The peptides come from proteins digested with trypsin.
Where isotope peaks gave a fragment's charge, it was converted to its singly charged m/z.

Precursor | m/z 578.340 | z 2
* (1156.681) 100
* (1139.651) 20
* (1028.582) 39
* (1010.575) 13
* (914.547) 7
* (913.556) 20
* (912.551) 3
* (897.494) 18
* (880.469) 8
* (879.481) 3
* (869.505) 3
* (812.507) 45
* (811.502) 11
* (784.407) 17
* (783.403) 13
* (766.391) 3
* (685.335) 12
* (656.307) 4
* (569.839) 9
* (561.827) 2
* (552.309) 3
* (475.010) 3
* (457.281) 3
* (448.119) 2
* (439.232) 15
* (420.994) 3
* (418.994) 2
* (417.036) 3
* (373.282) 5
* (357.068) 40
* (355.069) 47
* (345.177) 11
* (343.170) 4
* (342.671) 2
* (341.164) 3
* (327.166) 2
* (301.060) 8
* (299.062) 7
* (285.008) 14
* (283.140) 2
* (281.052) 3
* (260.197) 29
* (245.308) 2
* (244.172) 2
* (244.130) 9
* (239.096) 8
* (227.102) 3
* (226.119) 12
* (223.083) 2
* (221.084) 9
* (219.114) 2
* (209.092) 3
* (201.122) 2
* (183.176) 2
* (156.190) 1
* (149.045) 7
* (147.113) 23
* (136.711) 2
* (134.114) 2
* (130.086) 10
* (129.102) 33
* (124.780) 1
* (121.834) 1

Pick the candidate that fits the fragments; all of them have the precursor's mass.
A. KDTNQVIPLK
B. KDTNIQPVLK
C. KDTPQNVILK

Answer C: KDTPQNVILK. Matched ions (b and y): 6 for A, 6 for B and 9 for C.

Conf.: very strong, 99%
Annotation: 129.102 = y1-H2O | 130.086 = y1-NH3 | 147.113 = y1 | 226.119 = b2-H2O | 227.102 = b2-NH3 | 244.130 = b2 | 260.197 = y2 | 327.166 = b3-H2O | 342.671 = b6 2+ | 345.177 = b3 | 373.282 = y3 | 783.403 = b7 | 811.502 = y7 | 912.551 = y8